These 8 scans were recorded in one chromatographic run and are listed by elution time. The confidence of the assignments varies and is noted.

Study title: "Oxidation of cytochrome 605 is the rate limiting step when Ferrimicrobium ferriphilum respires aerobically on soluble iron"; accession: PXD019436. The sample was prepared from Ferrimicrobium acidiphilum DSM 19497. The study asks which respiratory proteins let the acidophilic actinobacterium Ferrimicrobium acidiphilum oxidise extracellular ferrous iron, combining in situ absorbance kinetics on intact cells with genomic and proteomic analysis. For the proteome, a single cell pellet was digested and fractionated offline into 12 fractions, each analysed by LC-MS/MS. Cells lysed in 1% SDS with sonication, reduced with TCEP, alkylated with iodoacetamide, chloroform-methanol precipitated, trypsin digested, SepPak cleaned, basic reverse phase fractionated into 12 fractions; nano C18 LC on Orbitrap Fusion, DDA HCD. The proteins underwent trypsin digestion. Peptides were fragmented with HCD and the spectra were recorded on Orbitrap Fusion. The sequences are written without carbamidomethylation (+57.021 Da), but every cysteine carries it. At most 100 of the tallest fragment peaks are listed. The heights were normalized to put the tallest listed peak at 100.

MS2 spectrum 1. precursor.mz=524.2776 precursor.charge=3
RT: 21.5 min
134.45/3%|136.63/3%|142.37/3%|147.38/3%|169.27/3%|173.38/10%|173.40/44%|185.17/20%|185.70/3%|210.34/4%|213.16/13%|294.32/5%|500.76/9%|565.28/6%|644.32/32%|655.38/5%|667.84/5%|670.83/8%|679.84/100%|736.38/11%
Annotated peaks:
y9(2+): 500.76
y10(2+): 565.28
y12(2+): 644.32
y13(2+): 679.84
y14(2+): 736.38
b2: 213.16
y13-H2O(2+): 670.83
a2: 185.17
Best match: VLAGTQ[+0.9840]SPEAGEVRR, fairly confident, 90%
Elemental formula: C65H111N21O24; Precursor error: -0.1 ppm; Precursor neutral mass: 1569.811 Da

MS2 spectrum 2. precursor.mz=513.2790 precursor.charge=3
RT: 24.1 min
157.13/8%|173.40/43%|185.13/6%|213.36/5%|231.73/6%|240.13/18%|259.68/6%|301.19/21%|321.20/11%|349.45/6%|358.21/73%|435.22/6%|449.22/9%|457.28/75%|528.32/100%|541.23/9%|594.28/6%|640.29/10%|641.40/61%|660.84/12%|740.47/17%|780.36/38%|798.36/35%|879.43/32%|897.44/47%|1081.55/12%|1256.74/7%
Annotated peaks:
y3: 301.19
y4: 358.21
y5: 457.28
y6: 528.32
y7: 641.40
y7(2+): 321.20
y8: 740.47
b7: 798.36
b8: 897.44
b8(2+): 449.22
b10: 1081.55
b2-H2O: 240.13
b5-H2O: 594.28
b7-H2O: 780.36
b8-H2O: 879.43
int(LA-CO): 157.13
int(LA): 185.13
int(PQ[+0.9840]QGQ[+0.9840]): 541.23
int(PQ[+0.9840]QGQ[+0.9840]V): 640.29
Best match: EKPQ[+0.9840]QGQ[+0.9840]VLAVGPGK, doubtful, 35% or EKPQQ[+0.9840]GQ[+0.9840]VLAVGPGK, doubtful, 35% or EKPQ[+0.9840]Q[+0.9840]GQVLAVGPGK, doubtful, 20%
Localization is not certain.
Precursor neutral mass: 1536.815 Da

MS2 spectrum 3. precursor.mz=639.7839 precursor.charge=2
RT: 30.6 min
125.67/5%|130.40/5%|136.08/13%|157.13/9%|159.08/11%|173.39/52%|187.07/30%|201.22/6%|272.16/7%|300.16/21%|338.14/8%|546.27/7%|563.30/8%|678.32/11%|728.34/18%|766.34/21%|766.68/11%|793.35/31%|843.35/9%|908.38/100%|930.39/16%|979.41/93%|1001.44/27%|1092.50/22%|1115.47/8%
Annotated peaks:
y4: 563.30
y5: 678.32
y6: 793.35
y7: 908.38
y8: 979.41
y9: 1092.50
b2: 187.07
b3: 300.16
y4-NH3: 546.27
a2: 159.08
a3: 272.16
Best match: GELADDDW[+31.9898]LGR, fairly confident, 85%
Elemental formula: C53H79N15O22; Precursor error: +0.7 ppm; Precursor neutral mass: 1277.553 Da

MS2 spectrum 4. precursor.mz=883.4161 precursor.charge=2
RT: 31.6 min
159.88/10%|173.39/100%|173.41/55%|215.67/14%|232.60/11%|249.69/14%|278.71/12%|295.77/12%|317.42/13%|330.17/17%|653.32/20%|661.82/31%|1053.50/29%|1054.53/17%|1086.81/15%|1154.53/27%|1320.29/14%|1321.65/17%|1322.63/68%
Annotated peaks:
y8: 1053.50
y9: 1154.53
y11: 1322.63
y11(2+): 661.82
b3: 330.17
Best match: DLTNPATSEYLQQ[+0.9840]ER, tentative, 45% or DLTNPATSEYLQ[+0.9840]QER, tentative, 40%
Localization is not certain.
Precursor neutral mass: 1764.818 Da

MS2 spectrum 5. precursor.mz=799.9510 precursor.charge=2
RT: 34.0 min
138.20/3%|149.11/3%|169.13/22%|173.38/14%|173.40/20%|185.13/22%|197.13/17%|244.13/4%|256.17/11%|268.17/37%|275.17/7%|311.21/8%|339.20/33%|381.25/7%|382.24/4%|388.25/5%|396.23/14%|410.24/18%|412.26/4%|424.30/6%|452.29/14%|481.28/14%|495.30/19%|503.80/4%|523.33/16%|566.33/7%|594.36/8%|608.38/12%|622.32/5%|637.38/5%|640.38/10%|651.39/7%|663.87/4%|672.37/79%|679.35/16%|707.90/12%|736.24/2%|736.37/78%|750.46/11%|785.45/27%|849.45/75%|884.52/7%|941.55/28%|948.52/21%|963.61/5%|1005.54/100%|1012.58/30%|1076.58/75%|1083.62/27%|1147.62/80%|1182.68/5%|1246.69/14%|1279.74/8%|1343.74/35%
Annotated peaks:
y3: 275.17
y4: 388.25
y6: 622.32
y7: 679.35
y8: 736.37
y9: 849.45
y10: 948.52
y11: 1005.54
y12: 1076.58
y13: 1147.62
y14: 1246.69
y15: 1343.74
y15(2+): 672.37
y16(2+): 707.90
b2: 185.13
b3: 256.17
b5: 452.29
b6: 523.33
b7: 594.36
b8: 651.39
b9: 750.46
y9-CH4SO: 785.45
y10-CH4SO: 884.52
y11-CH4SO: 941.55
y12-CH4SO: 1012.58
y13-CH4SO: 1083.62
y14-CH4SO: 1182.68
y15-CH4SO: 1279.74
int(PV-CO): 169.13
int(PV): 197.13
int(APV): 268.17
int(AAPV): 339.20
int(PVAAG): 396.23
int(PVAAGV): 495.30
Best match: IAAPVAAGVLGGSM[+15.9949]LGAK, confident, 99%
Elemental formula: C70H123N19O21S; Precursor error: +0.8 ppm; Precursor neutral mass: 1597.887 Da

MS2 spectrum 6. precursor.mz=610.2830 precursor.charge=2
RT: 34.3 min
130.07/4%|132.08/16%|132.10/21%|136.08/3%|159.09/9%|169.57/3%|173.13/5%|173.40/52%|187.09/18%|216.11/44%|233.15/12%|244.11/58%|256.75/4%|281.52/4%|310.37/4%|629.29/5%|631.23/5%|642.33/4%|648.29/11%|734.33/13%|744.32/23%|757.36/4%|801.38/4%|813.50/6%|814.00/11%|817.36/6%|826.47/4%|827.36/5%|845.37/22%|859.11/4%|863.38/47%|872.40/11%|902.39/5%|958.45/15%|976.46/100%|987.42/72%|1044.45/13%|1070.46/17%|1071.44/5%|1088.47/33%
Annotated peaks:
y1: 132.10
y2: 233.15
y6: 734.33
y7: 863.38
y8: 976.46
b2: 244.11
b6: 757.36
b7: 872.40
b8: 987.42
b9: 1088.47
y7-H2O: 845.37
y8-H2O: 958.45
b9-H2O: 1070.46
b9-NH3: 1071.44
a2: 216.11
imm. W: 159.09
Best match: GWLERDDDTL, confident, 99%
Elemental formula: C52H78N14O20; Precursor error: -0.2 ppm; Precursor neutral mass: 1218.551 Da

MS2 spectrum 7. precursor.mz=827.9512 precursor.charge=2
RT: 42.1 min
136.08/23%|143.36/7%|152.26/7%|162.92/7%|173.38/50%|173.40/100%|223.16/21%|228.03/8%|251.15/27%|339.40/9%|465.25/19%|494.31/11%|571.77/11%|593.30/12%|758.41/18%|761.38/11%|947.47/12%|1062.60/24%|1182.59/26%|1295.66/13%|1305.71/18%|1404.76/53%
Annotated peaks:
y9: 1062.60
y11: 1305.71
y12: 1404.76
b2: 251.15
b4: 465.25
b5: 593.30
b7: 761.38
b8: 947.47
a2: 223.16
Best match: HLVDQPAWITSFLK, fairly confident, 90%
Elemental formula: C79H119N19O20; Precursor error: -0.0 ppm; Precursor neutral mass: 1653.888 Da

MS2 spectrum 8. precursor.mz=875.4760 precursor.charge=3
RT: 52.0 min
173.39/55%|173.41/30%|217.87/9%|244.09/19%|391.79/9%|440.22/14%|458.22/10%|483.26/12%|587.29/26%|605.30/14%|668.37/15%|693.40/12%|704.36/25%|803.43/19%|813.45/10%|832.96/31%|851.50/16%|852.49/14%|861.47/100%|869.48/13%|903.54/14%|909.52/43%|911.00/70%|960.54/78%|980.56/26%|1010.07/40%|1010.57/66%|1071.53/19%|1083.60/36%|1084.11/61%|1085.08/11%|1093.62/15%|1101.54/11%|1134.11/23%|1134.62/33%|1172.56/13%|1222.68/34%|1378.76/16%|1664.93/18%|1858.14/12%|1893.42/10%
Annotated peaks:
y6: 668.37
y8: 852.49
y9: 909.52
y10: 980.56
y11: 1093.62
y12: 1222.68
y14: 1378.76
y18: 1664.93
y18(2+): 832.96
y19(2+): 861.47
y20(2+): 911.00
y21(2+): 960.54
y22(2+): 1010.07
y23(2+): 1083.60
y24(2+): 1134.11
b3: 244.09
b5: 458.22
b6: 605.30
b7: 704.36
b8: 803.43
b5-H2O: 440.22
b6-H2O: 587.29
parent-NH3(3+): 869.48
y22(2+) iso1: 1010.57
y23(2+) iso1: 1084.11
Best match: DGALTFVVVGGGATGVELAGAIAELAHK selected as M+1, confident, 99%
Elemental formula: C117H191N31O37; Precursor neutral mass: 2623.406 Da (M+1 peak)